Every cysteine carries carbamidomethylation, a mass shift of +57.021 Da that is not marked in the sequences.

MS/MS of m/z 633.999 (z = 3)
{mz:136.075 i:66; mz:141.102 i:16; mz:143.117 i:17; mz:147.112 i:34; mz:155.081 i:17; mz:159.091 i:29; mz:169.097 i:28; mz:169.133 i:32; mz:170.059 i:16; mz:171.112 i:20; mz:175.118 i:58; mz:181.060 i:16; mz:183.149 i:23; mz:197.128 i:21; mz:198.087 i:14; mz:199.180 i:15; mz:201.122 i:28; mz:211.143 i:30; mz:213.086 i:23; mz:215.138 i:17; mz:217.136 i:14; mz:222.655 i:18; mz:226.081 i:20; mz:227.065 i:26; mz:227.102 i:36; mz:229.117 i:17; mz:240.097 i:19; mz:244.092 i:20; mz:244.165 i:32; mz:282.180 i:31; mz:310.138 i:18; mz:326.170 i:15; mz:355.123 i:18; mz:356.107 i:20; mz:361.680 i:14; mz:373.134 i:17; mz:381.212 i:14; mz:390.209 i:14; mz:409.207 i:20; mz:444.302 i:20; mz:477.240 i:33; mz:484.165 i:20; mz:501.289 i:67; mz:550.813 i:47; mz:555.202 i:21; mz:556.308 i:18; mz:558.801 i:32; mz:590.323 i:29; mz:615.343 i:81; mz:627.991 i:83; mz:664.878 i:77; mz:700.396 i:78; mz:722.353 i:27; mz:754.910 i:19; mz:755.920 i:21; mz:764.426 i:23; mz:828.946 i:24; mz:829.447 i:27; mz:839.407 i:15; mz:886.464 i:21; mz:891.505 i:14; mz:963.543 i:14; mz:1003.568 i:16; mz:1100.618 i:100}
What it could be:
1) QDEQAVLDSLELDLRR (confident, 99%)
Molecular formula: C79H134N24O30
Matched intensity: 47%
Organism: Sparus aurata
Neutral mass: 1898.975 Da
Annotation:
{mz:136.075 i:66 ann:?; mz:141.102 i:16 ann:?; mz:143.117 i:17 ann:internal-AV-CO; mz:147.112 i:34 ann:?; mz:155.081 i:17 ann:?; mz:159.091 i:29 ann:?; mz:169.097 i:28 ann:?; mz:169.133 i:32 ann:?; mz:170.059 i:16 ann:?; mz:171.112 i:20 ann:internal-AV; mz:175.118 i:58 ann:y1; mz:181.060 i:16 ann:?; mz:183.149 i:23 ann:?; mz:197.128 i:21 ann:?; mz:198.087 i:14 ann:?; mz:199.180 i:15 ann:?; mz:201.122 i:28 ann:internal-SL; mz:211.143 i:30 ann:?; mz:213.086 i:23 ann:?; mz:215.138 i:17 ann:?; mz:217.136 i:14 ann:?; mz:222.655 i:18 ann:y3 2+; mz:226.081 i:20 ann:b2-H2O; mz:227.065 i:26 ann:b2-NH3; mz:227.102 i:36 ann:?; mz:229.117 i:17 ann:internal-LD; mz:240.097 i:19 ann:?; mz:244.092 i:20 ann:b2; mz:244.165 i:32 ann:?; mz:282.180 i:31 ann:?; mz:310.138 i:18 ann:?; mz:326.170 i:15 ann:?; mz:355.123 i:18 ann:b3-H2O; mz:356.107 i:20 ann:b3-NH3; mz:361.680 i:14 ann:?; mz:373.134 i:17 ann:b3; mz:381.212 i:14 ann:?; mz:390.209 i:14 ann:?; mz:409.207 i:20 ann:?; mz:444.302 i:20 ann:y3; mz:477.240 i:33 ann:?; mz:484.165 i:20 ann:b4-NH3; mz:501.289 i:67 ann:y8 2+; mz:550.813 i:47 ann:?; mz:555.202 i:21 ann:b5-NH3; mz:556.308 i:18 ann:?; mz:558.801 i:32 ann:y9 2+; mz:590.323 i:29 ann:?; mz:615.343 i:81 ann:y10 2+; mz:627.991 i:83 ann:parent-H2O 3+; mz:664.878 i:77 ann:y11 2+; mz:700.396 i:78 ann:y12 2+; mz:722.353 i:27 ann:?; mz:754.910 i:19 ann:?; mz:755.920 i:21 ann:?; mz:764.426 i:23 ann:y13 2+; mz:828.946 i:24 ann:y14 2+; mz:829.447 i:27 ann:y14 2+ isotope; mz:839.407 i:15 ann:?; mz:886.464 i:21 ann:y15 2+; mz:891.505 i:14 ann:?; mz:963.543 i:14 ann:?; mz:1003.568 i:16 ann:?; mz:1100.618 i:100 ann:?}

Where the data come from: The analysed material came from Sparus aurata. The digest was prepared with trypsin. The peptides were measured on Q Exactive.